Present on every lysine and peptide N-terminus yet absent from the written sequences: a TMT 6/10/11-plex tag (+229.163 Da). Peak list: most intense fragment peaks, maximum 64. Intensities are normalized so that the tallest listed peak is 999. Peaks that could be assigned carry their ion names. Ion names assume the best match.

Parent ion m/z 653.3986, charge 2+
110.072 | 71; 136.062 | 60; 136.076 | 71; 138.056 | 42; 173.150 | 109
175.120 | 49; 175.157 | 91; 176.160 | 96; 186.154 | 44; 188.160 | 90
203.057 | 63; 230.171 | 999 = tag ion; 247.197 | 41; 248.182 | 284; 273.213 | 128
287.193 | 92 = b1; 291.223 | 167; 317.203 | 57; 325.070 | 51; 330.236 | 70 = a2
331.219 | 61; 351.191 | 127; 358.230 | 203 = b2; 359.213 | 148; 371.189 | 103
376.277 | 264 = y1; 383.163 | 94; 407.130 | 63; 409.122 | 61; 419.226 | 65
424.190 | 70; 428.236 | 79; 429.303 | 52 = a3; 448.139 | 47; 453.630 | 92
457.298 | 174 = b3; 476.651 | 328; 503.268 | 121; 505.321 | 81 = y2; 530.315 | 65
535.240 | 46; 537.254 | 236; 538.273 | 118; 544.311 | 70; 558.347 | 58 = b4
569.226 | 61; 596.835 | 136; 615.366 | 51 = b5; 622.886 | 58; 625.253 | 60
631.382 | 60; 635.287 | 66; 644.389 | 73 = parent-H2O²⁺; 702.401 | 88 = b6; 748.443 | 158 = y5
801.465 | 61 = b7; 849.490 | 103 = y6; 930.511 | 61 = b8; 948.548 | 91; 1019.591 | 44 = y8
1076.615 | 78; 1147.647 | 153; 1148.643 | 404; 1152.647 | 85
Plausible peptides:
1. GAVTGSVEK | high, 90%
Modifications: only the fixed ones; Formula: C51[13C]8H102N12[15N]2O18; Calculated monoisotopic mass: 1304.7706 Da; Error: +9.2 ppm; Explained intensity: 36%; Bonds covered: 8 of 8; From protein: Perilipin-2 (PLIN2, Q99541); Residues: 143-151

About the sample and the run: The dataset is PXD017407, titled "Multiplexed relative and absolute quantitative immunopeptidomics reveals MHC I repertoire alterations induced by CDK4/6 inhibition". Sampled organism(s): Homo sapiens. The study develops a quantitative immunopeptidomics platform that uses heavy isotope-coded peptide MHC standards and TMT multiplexing to measure MHC class I peptide repertoire changes. Melanoma cell lines were treated with the CDK4/6 inhibitor palbociclib (1 or 10 µM, 72 h) or DMSO, with three biological replicates per condition pooled into TMT 6-plex runs; interferon-gamma stimulation was also profiled. Conditions of this sample: strain: SK-MEL-28; material: cultured cells; extract: MHC class I immunoprecipitated peptides. The protein sample was treated with trypsin for digestion. Fragmentation: HCD; instrument: Q Exactive HF.